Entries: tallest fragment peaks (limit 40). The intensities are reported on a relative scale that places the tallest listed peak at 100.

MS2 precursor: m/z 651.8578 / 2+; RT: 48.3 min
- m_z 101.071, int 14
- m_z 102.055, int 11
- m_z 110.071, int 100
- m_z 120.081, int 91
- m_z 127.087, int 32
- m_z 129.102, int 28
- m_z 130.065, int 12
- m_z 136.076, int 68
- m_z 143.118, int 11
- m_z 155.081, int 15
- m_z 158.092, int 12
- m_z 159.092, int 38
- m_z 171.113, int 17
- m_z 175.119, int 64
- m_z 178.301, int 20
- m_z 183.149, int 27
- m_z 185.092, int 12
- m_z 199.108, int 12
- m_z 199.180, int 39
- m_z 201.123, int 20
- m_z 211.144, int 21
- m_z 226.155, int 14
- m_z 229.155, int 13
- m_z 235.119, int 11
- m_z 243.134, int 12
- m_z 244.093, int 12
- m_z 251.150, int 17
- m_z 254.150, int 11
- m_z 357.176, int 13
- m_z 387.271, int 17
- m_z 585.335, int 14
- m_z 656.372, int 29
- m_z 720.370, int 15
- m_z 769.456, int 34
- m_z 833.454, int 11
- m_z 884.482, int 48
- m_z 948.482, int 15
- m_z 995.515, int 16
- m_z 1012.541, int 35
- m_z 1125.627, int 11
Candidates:
1) ILQDLAM(ox)DVLR (confidence 99%)
PTMs: oxidation on M7
Formula: C56H99N15O18S
Calculated mass: 1301.7013 Da
Explained intensity: 35%
Bond coverage: 5 of 10
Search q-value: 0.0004
Organism: Scylla paramamosain
Neutral mass: 1301.701 Da
Residues whose order the peaks leave open: I1-Q3, A6-D8, V9-L10
Peak identities: {"y1": 175.119, "y3": 387.271, "y6": 720.370, "y7": 833.454, "y8": 948.482, "y1-NH3": 158.092, "y5-CH4SO": 585.335, "y6-CH4SO": 656.372, "y7-CH4SO": 769.456, "y8-CH4SO": 884.482, "y9-CH4SO": 1012.541, "y10-CH4SO": 1125.627, "a2": 199.180, "imm(Q)": 101.071}

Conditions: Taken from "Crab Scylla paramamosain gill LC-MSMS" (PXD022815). Origin (species): Scylla paramamosain. Label-free proteomics of mud crab gills to study responses to low (5 ppt) and high (33 ppt) salinity compared with 25 ppt control, after 6 hours and 10 days of exposure. Three individuals per group were sampled. The protease here was trypsin. The fragmentation method was HCD, and the measurements were made on Orbitrap Fusion Lumos.